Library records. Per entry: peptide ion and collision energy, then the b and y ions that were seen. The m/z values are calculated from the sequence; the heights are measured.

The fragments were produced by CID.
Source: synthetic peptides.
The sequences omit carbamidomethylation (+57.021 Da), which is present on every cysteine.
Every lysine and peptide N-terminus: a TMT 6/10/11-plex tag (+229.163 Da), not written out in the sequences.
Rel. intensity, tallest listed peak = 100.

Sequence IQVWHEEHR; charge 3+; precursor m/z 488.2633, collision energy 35
```
175.119 ... 12.00 "y1"
312.178 ... 36.01 "y2"
343.254 ... 3.00 "b1"
354.165 ... 33.01 "y5²⁺"
441.220 ... 16.00 "y3"
447.204 ... 27.00 "y6²⁺"
471.313 ... 17.00 "b2"
511.785 ... 16.00 "b6²⁺"
570.381 ... 100.00 "b3"
576.306 ... 37.01 "b7²⁺"
644.835 ... 18.01 "b8²⁺"
707.322 ... 36.01 "y5"
756.461 ... 26.00 "b4"
893.401 ... 4.00 "y6"
1022.562 ... 1.00 "b6"
1151.605 ... 2.00 "b7"
```

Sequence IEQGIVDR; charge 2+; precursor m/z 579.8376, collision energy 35
```
175.119 ... 22.00 "y1"
290.146 ... 2.00 "y2"
343.254 ... 14.00 "b1"
344.193 ... 1.00 "y6²⁺"
389.214 ... 3.00 "y3"
472.297 ... 31.01 "b2"
502.298 ... 2.00 "y4"
559.320 ... 14.00 "y5"
600.355 ... 9.00 "b3"
657.377 ... 21.00 "b4"
687.378 ... 25.00 "y6"
770.461 ... 35.01 "b5"
816.421 ... 28.00 "y7"
869.529 ... 25.00 "b6"
984.556 ... 100.00 "b7"
```

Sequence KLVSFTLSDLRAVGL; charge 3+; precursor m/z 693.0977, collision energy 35
```
294.218 ... 6.32 "b1²⁺"
350.760 ... 16.85 "b2²⁺"
400.294 ... 26.32 "b3²⁺"
443.810 ... 17.90 "b4²⁺"
515.330 ... 7.37 "y5"
517.344 ... 9.47 "b5²⁺"
567.868 ... 20.00 "b6²⁺"
587.428 ... 4.21 "b1"
624.410 ... 10.53 "b7²⁺"
628.414 ... 100.00 "y6"
667.926 ... 5.26 "b8²⁺"
700.512 ... 2.11 "b2"
725.440 ... 100.00 "b9²⁺"
743.441 ... 4.21 "y7"
781.982 ... 2.11 "b10²⁺"
799.581 ... 3.16 "b3"
830.473 ... 13.68 "y8"
886.613 ... 5.26 "b4"
895.551 ... 2.11 "b12²⁺"
943.557 ... 8.42 "y9"
945.085 ... 6.32 "b13²⁺"
973.596 ... 1.05 "b14²⁺"
1033.681 ... 1.05 "b5"
1044.605 ... 7.37 "y10"
1191.673 ... 3.16 "y11"
1278.705 ... 8.42 "y12"
1377.774 ... 1.05 "y13"
```

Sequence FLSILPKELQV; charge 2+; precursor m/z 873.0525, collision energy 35
```
377.239 ... 20.00 "b1"
423.268 ... 1.00 "y5²⁺"
490.323 ... 21.00 "b2"
528.337 ... 1.00 "y7²⁺"
577.355 ... 29.00 "b3"
584.879 ... 1.00 "y8²⁺"
628.395 ... 9.00 "y9²⁺"
629.420 ... 14.00 "b7²⁺"
684.937 ... 1.00 "y10²⁺"
690.439 ... 37.01 "b4"
693.942 ... 50.00 "b8²⁺"
750.484 ... 54.00 "b9²⁺"
803.523 ... 68.99 "b5"
814.513 ... 79.00 "b10²⁺"
845.529 ... 7.00 "y5"
900.576 ... 1.00 "b6"
942.582 ... 100.00 "y6"
1055.666 ... 43.99 "y7"
1168.750 ... 15.00 "y8"
1255.782 ... 30.00 "y9"
1257.833 ... 2.00 "b7"
1368.866 ... 18.01 "y10"
1386.876 ... 1.00 "b8"
1499.960 ... 1.00 "b9"
```